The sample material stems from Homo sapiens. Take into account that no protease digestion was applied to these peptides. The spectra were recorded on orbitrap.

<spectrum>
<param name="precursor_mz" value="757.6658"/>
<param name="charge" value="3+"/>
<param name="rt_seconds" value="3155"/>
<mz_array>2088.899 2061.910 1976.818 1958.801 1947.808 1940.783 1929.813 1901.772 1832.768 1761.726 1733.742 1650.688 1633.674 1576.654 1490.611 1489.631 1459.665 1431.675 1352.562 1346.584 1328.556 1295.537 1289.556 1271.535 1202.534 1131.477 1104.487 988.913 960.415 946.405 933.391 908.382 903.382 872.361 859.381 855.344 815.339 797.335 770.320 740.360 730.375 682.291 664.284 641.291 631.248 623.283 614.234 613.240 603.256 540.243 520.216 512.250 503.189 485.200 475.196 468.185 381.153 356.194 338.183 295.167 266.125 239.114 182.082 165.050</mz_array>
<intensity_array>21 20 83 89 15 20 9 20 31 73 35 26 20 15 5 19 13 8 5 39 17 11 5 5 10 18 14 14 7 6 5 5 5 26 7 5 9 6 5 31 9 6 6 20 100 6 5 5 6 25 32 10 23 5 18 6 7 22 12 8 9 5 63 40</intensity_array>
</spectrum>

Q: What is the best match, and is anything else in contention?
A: YSDHQPSGPYYGHSGQASGLY
ID confidence: 99%
Alternative assignments: none in contention

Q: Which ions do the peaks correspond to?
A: 182.08 is y1+, 295.17 is y2+, 503.19 is b4+, 631.25 is b5+, 815.34 is b7+, 872.36 is b8+, 485.20 is b9++, 1295.54 is b11+, 1352.56 is b12+, 1489.63 is b13+, 1576.65 is b14+, 1633.67 is b15+, 1761.73 is b16+, 1832.77 is b17+, 960.42 is b18++, 1976.82 is b19+, 988.91 is b19++, 613.24 is b5-H2O+, 797.34 is b7-H2O+, 908.38 is b17-NH3++, 1901.77 is b18-H2O+, 1958.80 is b19-H2O+, 475.20 is a4+, 603.26 is a5+, 1733.74 is a16+, 266.13 is internal-HQ, 381.15 is internal-DHQ, 468.19 is internal-SDHQ